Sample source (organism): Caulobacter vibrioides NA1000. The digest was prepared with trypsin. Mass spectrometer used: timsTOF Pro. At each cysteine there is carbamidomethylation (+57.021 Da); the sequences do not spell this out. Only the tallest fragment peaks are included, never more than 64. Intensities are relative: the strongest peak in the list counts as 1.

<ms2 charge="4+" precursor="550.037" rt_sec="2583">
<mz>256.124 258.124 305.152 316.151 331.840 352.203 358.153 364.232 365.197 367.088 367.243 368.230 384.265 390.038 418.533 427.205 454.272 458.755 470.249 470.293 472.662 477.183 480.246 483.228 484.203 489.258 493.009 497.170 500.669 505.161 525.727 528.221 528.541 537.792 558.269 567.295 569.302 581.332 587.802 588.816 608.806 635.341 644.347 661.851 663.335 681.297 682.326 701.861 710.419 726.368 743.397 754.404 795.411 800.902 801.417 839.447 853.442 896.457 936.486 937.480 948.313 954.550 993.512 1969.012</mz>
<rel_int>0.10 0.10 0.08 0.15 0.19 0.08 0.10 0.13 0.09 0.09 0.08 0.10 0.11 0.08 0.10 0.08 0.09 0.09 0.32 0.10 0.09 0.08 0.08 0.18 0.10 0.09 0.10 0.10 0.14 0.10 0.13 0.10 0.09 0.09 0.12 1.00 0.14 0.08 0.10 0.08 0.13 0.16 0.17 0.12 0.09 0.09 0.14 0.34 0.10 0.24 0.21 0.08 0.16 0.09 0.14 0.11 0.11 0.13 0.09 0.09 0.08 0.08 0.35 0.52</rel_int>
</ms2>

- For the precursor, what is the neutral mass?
  Neutral mass = 4 × (m/z − 1.00728) = 2196.119 Da.

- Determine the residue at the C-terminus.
  Arginine, R.

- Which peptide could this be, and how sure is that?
  VEPASLDQ[Deamidated]LLHPTIDPSAHR (95%)

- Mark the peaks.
  567.295,y(5)+
1969.012,y(18)+
993.512,y(9)+
701.861,b(13)++
470.249,y(4)+
743.397,y(13)++
331.840,y(9)+++
795.411,y(7)+
316.151,internal-SLD
682.326,y(6)+
896.457,y(8)+
364.232,internal-LLH
493.009,y(18)++++
936.486,y(17)++
800.902,y(14)++